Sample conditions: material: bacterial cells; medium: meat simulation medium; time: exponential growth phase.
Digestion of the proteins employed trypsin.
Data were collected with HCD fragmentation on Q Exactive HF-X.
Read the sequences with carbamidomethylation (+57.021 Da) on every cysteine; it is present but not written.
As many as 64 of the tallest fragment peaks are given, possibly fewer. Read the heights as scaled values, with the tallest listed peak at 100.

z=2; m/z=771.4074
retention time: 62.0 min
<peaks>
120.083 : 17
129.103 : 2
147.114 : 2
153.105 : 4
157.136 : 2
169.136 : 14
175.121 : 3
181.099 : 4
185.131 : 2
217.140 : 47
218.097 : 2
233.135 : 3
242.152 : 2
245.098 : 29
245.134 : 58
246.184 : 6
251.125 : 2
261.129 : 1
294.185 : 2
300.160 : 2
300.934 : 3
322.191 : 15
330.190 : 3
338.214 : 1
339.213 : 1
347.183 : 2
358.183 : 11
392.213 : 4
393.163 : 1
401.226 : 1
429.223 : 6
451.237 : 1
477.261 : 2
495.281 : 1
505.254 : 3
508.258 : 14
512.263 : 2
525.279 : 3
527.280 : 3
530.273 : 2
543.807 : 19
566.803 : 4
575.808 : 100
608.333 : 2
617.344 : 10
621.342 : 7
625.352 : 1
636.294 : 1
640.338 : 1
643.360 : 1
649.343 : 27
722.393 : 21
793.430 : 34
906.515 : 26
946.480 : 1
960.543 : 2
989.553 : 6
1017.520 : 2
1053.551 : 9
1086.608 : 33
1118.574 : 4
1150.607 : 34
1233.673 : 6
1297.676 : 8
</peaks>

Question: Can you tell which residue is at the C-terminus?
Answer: R (arginine).

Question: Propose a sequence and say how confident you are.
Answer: IMFPM(+15.99)IATLGEFR (confidence 0.99)

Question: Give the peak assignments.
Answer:
y10++	575.808
b2	245.134
a2	217.140
y7	793.430
y10	1150.607
y10-CH4SO	1086.608
internal PM(+15.99)	245.098
y11++	649.343
y8	906.515
y6	722.393
y10-CH4SO++	543.807
imm F	120.083
y2	322.191
y4	508.258
internal PM(+15.99)I	358.183
y11-CH4SO++	617.344
y9	1053.551
y11	1297.676
y5	621.342
internal PM(+15.99)IA	429.223
y11-CH4SO	1233.673
y9-CH4SO	989.553
y10-H2O++	566.803
y1	175.121
internal FPM(+15.99)I	505.254
y9++	527.280
internal M(+15.99)I-CO	233.135
internal IA	185.131
internal IA-CO	157.136
internal LGE	300.160
internal PM(+15.99)IAT	530.273
y3	451.237
internal PM(+15.99)IATL	643.360
y11-H2O++	640.338
internal M(+15.99)I	261.129
y9-CH4SO++	495.281
b5	636.294

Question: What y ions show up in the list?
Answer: y1, y2, y3, y4, y5, y6, y7, y8, y9, y10 and y11.

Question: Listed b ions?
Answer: b2 and b5.

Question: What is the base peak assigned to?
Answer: At m/z 575.808 the ion is y10++, which denotes the last 10 residues (PMIATLGEFR), charge 2+.

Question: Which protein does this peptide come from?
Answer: Phosphoenolpyruvate-protein phosphotransferase (ptsP, A0AB35G1P4, Leuconostoc gelidum), residues 390 to 402; the same sequence is also encoded elsewhere (other genes: 5).